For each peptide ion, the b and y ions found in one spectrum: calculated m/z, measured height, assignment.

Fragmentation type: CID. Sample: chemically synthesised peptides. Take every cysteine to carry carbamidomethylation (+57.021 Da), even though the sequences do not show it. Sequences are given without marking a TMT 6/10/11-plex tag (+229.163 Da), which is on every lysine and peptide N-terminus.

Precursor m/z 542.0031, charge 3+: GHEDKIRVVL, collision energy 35
- [287.192:3] <b1>
- [334.664:3] <b4²⁺>
- [424.251:6] <b2>
- [478.845:100] <y6²⁺>
- [486.340:9] <y4>
- [513.293:10] <b5²⁺>
- [553.293:7] <b3>
- [569.835:10] <b6²⁺>
- [599.424:1] <y5>
- [600.879:3] <y8²⁺>
- [668.320:41] <b4>
- [669.409:22] <y9²⁺>
- [697.419:9] <b8²⁺>

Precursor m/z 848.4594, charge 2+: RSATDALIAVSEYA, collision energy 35
- [253.118:4] <y2>
- [382.161:2] <y3>
- [386.271:3] <b1>
- [469.193:2] <y4>
- [473.303:33] <b2>
- [529.314:56] <b8²⁺>
- [544.340:1] <b3>
- [564.832:100] <b9²⁺>
- [568.261:3] <y5>
- [614.367:75] <b10²⁺>
- [639.298:5] <y6>
- [645.388:4] <b4>
- [657.883:26] <b11²⁺>
- [722.404:86] <b12²⁺>
- [752.383:3] <y7>
- [760.415:83] <b5>
- [803.936:87] <b13²⁺>
- [831.452:11] <b6>
- [865.467:1] <y8>
- [936.504:5] <y9>
- [944.536:36] <b7>
- [1057.620:48] <b8>
- [1128.657:33] <b9>
- [1227.726:33] <b10>
- [1314.758:5] <b11>
- [1443.800:12] <b12>

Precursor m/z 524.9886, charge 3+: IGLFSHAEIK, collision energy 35
- [343.254:3] <b1>
- [345.223:2] <y4²⁺>
- [376.276:48] <y1>
- [400.276:1] <b2>
- [413.753:34] <y5²⁺>
- [442.763:100] <b6²⁺>
- [457.269:6] <y6²⁺>
- [478.282:83] <b7²⁺>
- [489.360:63] <y2>
- [513.360:20] <b3>
- [542.803:94] <b8²⁺>
- [587.345:2] <y8²⁺>
- [599.345:30] <b9²⁺>
- [615.856:6] <y9²⁺>
- [618.402:95] <y3>
- [660.428:20] <b4>
- [689.440:100] <y4>
- [747.460:63] <b5>
- [826.498:2] <y5>
- [884.519:4] <b6>

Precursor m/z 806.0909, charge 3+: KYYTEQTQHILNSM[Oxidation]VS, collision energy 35
- [439.186:3] <y4>
- [457.281:3] <b3²⁺>
- [507.805:3] <b4²⁺>
- [553.229:3] <y5>
- [572.326:12] <b5²⁺>
- [573.285:6] <y10²⁺>
- [587.428:6] <b1>
- [636.355:18] <b6²⁺>
- [637.314:15] <y11²⁺>
- [666.313:12] <y6>
- [686.879:15] <b7²⁺>
- [701.835:9] <y12²⁺>
- [750.909:65] <b8²⁺>
- [752.359:12] <y13²⁺>
- [779.397:29] <y7>
- [819.438:50] <b9²⁺>
- [875.980:100] <b10²⁺>
- [916.456:9] <y8>
- [932.522:100] <b11²⁺>
- [989.544:62] <b12²⁺>
- [1014.602:3] <b4>
- [1033.060:12] <b13²⁺>
- [1106.577:29] <b14²⁺>
- [1143.645:3] <b5>

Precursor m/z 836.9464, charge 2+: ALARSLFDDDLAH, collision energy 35
- [301.207:17] <b1>
- [340.198:4] <y3>
- [343.143:4] <y6²⁺>
- [414.291:7] <b2>
- [421.276:2] <b6²⁺>
- [455.225:9] <y4>
- [473.219:3] <y8²⁺>
- [485.328:5] <b3>
- [494.811:4] <b7²⁺>
- [552.324:24] <b8²⁺>
- [570.252:18] <y5>
- [609.838:40] <b9²⁺>
- [630.304:11] <y11²⁺>
- [641.430:10] <b4>
- [667.351:100] <b10²⁺>
- [685.279:15] <y6>
- [686.846:2] <y12²⁺>
- [723.893:41] <b11²⁺>
- [728.462:28] <b5>
- [759.412:86] <b12²⁺>
- [841.546:2] <b6>
- [945.431:2] <y8>
- [988.614:9] <b7>
- [1032.463:8] <y9>
- [1103.641:44] <b8>
- [1188.564:2] <y10>
- [1218.668:27] <b9>
- [1259.601:3] <y11>
- [1333.695:21] <b10>
- [1372.686:4] <y12>
- [1446.779:15] <b11>
- [1517.816:66] <b12>

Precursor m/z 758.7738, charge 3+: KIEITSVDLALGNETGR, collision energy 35
- [294.218:1] <b1²⁺>
- [333.188:3] <y3>
- [350.760:2] <b2²⁺>
- [415.281:17] <b3²⁺>
- [462.231:1] <y4>
- [471.823:8] <b4²⁺>
- [522.347:12] <b5²⁺>
- [565.863:17] <b6²⁺>
- [576.274:4] <y5>
- [587.428:2] <b1>
- [615.397:10] <b7²⁺>
- [616.318:3] <y12²⁺>
- [633.295:26] <y6>
- [672.911:100] <b8²⁺>
- [700.512:2] <b2>
- [723.383:2] <y14²⁺>
- [729.453:36] <b9²⁺>
- [746.379:20] <y7>
- [764.971:21] <b10²⁺>
- [817.416:20] <y8>
- [821.513:14] <b11²⁺>
- [829.555:3] <b3>
- [850.024:5] <b12²⁺>
- [907.045:2] <b13²⁺>
- [930.500:19] <y9>
- [942.639:2] <b4>
- [971.567:6] <b14²⁺>
- [1022.091:3] <b15²⁺>
- [1043.687:2] <b5>
- [1045.527:17] <y10>
- [1050.601:4] <b16²⁺>
- [1144.596:4] <y11>
- [1229.787:1] <b7>
- [1231.628:5] <y12>
- [1332.675:4] <y13>
- [1344.814:2] <b8>
- [1445.759:2] <y14>

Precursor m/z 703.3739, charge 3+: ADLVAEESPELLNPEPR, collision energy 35
- [272.172:20] <y2>
- [401.214:3] <y3>
- [416.234:4] <b2>
- [498.267:87] <y4>
- [529.318:5] <b3>
- [532.790:55] <y9²⁺>
- [576.306:9] <y10²⁺>
- [612.310:100] <y5>
- [628.387:35] <b4>
- [640.828:4] <y11²⁺>
- [725.394:24] <y6>
- [740.868:4] <y13²⁺>
- [828.466:16] <b6>
- [838.478:8] <y7>
- [904.457:1] <y16²⁺>
- [957.509:31] <b7>
- [967.521:5] <y8>
- [1044.541:48] <b8>
- [1064.573:24] <y9>
- [1151.605:3] <y10>
- [1270.636:7] <b10>
- [1383.720:1] <b11>
- [1496.805:3] <b12>

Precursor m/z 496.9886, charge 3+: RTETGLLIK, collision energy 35
- [193.639:2] <b1²⁺>
- [244.163:3] <b2²⁺>
- [245.184:3] <y2²⁺>
- [301.726:2] <y3²⁺>
- [308.684:20] <b3²⁺>
- [358.268:1] <y4²⁺>
- [359.208:8] <b4²⁺>
- [376.276:100] <y1>
- [386.271:2] <b1>
- [387.719:33] <b5²⁺>
- [444.261:77] <b6²⁺>
- [487.319:14] <b2>
- [489.360:76] <y2>
- [500.803:40] <b7²⁺>
- [501.823:25] <y7²⁺>
- [557.345:19] <b8²⁺>
- [602.444:47] <y3>
- [616.362:2] <b3>
- [715.528:6] <y4>
- [717.409:2] <b4>
- [772.549:7] <y5>
- [774.431:9] <b5>
- [873.597:8] <y6>
- [887.515:21] <b6>
- [1000.599:13] <b7>
- [1002.640:3] <y7>
- [1113.683:4] <b8>